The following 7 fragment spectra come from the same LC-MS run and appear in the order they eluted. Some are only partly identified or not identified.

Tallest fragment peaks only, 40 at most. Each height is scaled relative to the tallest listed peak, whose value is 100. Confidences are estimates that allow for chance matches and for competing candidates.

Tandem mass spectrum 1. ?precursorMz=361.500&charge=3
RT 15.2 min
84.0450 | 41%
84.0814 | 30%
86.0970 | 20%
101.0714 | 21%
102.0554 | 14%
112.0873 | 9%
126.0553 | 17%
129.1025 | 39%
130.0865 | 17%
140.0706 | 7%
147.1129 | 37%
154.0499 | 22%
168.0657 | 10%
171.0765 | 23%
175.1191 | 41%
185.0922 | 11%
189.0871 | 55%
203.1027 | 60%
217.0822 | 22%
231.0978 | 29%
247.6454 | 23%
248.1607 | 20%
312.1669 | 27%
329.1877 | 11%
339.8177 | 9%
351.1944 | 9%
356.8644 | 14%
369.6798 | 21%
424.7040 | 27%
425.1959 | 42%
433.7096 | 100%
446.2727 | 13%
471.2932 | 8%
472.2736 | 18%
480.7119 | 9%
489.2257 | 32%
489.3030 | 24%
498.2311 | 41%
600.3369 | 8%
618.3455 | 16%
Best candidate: SEQDEYRR, probability 98%
Modified residues: none
Molecular formula: C43H67N15O18
Theoretical neutral mass: 1081.4789 Da
Share of listed intensity explained: 52%
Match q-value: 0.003
Neutral mass: 1081.478 Da
Fragment annotation: 433.7096 y6²⁺; 189.0871 a2; 425.1959 y6-NH3²⁺; 498.2311 y7²⁺; 175.1191 y1; 84.0450 immonium E-H2O; 489.2257 y7-H2O²⁺; 312.1669 y4²⁺; 424.7040 y6-H2O²⁺; 247.6454 y3²⁺; 217.0822 b2; 101.0714 immonium Q; 369.6798 y5²⁺; 102.0554 immonium E; 112.0873 immonium R-NH3

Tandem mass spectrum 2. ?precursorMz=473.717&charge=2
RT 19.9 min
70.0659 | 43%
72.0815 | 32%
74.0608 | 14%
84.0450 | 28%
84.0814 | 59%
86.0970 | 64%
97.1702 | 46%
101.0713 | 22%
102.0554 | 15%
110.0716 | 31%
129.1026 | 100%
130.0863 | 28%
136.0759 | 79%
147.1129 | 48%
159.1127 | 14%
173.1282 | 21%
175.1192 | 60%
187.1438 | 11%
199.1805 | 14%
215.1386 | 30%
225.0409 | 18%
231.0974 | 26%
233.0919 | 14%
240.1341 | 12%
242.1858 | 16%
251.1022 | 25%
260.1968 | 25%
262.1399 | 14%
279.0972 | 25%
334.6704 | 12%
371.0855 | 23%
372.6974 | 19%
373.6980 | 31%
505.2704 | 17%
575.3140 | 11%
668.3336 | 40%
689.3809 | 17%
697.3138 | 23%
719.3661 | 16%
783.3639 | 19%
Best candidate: YDYSDRK, probability 80%; or anything else, probability 20%
Neutral mass: 945.419 Da
Fragment annotation: 129.1026 y1-H2O; 136.0759 immonium Y; 84.0814 immonium K-NH3; 147.1129 y1; 668.3336 y5; 130.0863 y1-NH3; 251.1022 a2; 279.0972 b2; 783.3639 y6; 505.2704 y4; 334.6704 y5²⁺

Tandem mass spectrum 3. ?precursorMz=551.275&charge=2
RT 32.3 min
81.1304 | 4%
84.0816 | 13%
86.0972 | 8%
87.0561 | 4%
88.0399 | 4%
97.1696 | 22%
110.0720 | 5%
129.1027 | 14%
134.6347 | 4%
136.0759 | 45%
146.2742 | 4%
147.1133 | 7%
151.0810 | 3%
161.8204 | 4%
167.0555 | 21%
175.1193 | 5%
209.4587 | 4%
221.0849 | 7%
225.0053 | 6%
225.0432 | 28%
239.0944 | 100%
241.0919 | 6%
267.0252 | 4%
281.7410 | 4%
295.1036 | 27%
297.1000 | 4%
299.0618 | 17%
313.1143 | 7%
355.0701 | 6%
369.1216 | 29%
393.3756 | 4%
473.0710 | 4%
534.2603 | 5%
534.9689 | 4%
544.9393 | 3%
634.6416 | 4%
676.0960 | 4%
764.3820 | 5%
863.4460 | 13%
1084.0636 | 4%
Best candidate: unidentified
Neutral mass: 1100.535 Da

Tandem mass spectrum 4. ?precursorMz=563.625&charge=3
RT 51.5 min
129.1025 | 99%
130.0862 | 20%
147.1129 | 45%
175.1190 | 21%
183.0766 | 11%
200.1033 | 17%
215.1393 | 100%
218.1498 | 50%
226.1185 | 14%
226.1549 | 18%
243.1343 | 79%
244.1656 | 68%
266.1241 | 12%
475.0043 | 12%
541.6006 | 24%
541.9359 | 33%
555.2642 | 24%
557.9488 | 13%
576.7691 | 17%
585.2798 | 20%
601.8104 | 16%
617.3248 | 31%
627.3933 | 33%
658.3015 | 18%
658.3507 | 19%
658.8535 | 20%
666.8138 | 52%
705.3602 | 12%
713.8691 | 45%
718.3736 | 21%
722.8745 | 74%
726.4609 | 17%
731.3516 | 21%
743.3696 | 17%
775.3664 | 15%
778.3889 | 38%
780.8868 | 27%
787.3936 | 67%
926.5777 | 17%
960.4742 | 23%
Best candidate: KVDEDRSNPQYIPK, probability 98%
Modified residues: none
Molecular formula: C73H117N21O25
Theoretical neutral mass: 1687.8529 Da
Share of listed intensity explained: 34%
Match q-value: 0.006
Neutral mass: 1687.853 Da
Fragment annotation: 129.1025 y1-H2O; 244.1656 y2; 666.8138 b11²⁺; 147.1129 y1; 780.8868 y13²⁺; 731.3516 y12²⁺; 130.0862 y1-NH3; 585.2798 b10²⁺; 226.1549 y2-H2O; 658.3015 b11-NH3²⁺; 743.3696 b6; 576.7691 b10-NH3²⁺; 557.9488 precursor-NH3³⁺

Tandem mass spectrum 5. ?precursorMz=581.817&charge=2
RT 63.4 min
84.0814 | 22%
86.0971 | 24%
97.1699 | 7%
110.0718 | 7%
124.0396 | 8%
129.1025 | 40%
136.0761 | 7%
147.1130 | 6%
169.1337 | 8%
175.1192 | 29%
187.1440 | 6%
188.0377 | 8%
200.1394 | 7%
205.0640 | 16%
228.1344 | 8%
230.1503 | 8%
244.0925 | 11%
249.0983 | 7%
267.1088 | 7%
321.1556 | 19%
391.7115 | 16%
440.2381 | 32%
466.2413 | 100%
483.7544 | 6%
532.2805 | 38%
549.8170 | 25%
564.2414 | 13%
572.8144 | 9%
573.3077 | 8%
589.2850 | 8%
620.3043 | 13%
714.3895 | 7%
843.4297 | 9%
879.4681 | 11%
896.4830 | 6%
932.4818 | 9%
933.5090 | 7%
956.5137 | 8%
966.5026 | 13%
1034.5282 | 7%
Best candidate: KALNDVIM(+15.99)SR, probability 60%; or VPSPHEELVR, probability 20%; or anything else, probability 20%
More than one sequence is compatible with the scan.
Neutral mass: 1161.619 Da
Fragment annotation, taking the likeliest candidate: 175.1192 y1; 549.8170 precursor-CH4SO²⁺; 86.0971 immonium L/I; 84.0814 immonium K-NH3; 572.8144 precursor-H2O²⁺; 573.3077 precursor-NH3²⁺; 1034.5282 y9; 200.1394 b2

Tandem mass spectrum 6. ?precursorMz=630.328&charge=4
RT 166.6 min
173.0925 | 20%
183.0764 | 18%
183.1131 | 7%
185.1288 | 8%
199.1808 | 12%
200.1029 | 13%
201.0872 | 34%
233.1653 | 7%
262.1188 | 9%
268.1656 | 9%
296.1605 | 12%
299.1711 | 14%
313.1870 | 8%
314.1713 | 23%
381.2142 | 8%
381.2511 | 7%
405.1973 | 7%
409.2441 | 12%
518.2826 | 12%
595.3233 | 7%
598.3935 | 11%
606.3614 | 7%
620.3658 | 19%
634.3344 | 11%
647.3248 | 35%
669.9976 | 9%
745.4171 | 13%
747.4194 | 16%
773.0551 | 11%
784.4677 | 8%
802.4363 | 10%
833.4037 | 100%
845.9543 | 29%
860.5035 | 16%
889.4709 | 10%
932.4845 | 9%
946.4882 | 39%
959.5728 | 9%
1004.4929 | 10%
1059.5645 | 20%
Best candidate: LAQVVGDSHFTAELAQNSFDKLK, probability 30%; or anything else, probability 70%
Neutral mass: 2517.283 Da
Fragment annotation: 296.1605 b3-NH3; 1004.4929 y18²⁺; 669.9976 y18³⁺; 313.1870 b3; 185.1288 b2

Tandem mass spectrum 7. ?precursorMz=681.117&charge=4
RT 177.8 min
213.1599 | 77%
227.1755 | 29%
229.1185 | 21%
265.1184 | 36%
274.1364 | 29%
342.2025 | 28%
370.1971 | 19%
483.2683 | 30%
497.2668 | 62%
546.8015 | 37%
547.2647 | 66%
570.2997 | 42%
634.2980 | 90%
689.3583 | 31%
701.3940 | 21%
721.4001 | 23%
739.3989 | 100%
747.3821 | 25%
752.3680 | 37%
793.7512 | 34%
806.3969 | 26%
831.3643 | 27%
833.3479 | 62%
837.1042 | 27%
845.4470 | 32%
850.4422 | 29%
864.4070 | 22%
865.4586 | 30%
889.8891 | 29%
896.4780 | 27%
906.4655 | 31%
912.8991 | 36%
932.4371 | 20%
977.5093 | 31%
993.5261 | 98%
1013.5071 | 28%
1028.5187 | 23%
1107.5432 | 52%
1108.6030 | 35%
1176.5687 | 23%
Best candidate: unknown
Neutral mass: 2720.439 Da

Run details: Organism of origin: Drosophila melanogaster. Experimental condition: strain: S2R+; material: cells; genotype: control knockdown (lacZ dsRNA). The protease here was trypsin. The instrument in this experiment was Q Exactive Plus; ions were fragmented by HCD.